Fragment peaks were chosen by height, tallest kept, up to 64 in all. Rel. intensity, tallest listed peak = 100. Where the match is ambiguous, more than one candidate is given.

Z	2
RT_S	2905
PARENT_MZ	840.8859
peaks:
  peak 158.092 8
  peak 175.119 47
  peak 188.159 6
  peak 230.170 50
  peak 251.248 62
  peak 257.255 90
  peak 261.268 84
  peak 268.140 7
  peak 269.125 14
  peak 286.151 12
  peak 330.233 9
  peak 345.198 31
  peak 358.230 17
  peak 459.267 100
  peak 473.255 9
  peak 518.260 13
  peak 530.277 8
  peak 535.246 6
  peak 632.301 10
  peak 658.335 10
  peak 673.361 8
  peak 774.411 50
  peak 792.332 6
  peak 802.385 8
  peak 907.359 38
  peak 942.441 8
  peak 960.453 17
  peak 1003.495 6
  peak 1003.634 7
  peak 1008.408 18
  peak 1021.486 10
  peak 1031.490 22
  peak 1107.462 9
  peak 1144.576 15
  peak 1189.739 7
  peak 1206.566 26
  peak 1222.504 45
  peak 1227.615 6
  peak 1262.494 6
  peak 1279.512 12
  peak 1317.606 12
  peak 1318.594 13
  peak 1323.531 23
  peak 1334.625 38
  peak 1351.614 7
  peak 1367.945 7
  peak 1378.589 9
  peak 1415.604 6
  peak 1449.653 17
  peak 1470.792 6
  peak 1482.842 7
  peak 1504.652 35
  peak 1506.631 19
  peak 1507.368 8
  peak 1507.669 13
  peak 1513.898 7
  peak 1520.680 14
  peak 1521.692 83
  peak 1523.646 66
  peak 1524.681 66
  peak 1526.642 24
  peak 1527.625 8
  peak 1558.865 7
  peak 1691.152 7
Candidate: (tmt)-QC(cam)NC(cam)DTVDGVQR
Reliability: very high
Alternatives: -
PTMs: a TMT 6/10/11-plex tag on the N-terminus, carbamidomethylation on C2 and carbamidomethylation on C4; Calculated monoisotopic mass: 1679.7558 Da; Precursor mass error: +0.8 ppm; Intensity explained: 36%; Cleavages seen: 11 of 11; Protein match: Fibrillin 1 (MGAL_10B019865, A0A8B6FAX5); Location: 41-52; Organism: Mytilus galloprovincialis; Order not shown by the fragments: none
Peak annotations: 158.092 = y1-NH3, 175.119 = y1, 230.170 = tag ion, 286.151 = y2-NH3, 330.233 = a1, 358.230 = b1, 459.267 = y4, 518.260 = b2, 632.301 = b3, 673.361 = y6, 774.411 = y7, 792.332 = b4, 907.359 = b5, 1008.408 = b6, 1107.462 = b7, 1222.504 = b8, 1262.494 = b9-NH3, 1279.512 = b9, 1323.531 = y11, 1378.589 = b10, 1506.631 = b11

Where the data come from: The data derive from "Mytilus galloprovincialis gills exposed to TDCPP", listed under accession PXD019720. Source organism: Mytilus galloprovincialis. Sample details: run type: fraction series; material: gills; mixed conditions: control, solvent control (acetone) and TDCPP 10 µg/L at 7 and 28 days; extract: high pH reversed-phase peptide fraction; fraction: fraction 1. Enzymatic digestion was performed using trypsin. Instrument = LTQ Orbitrap Elite.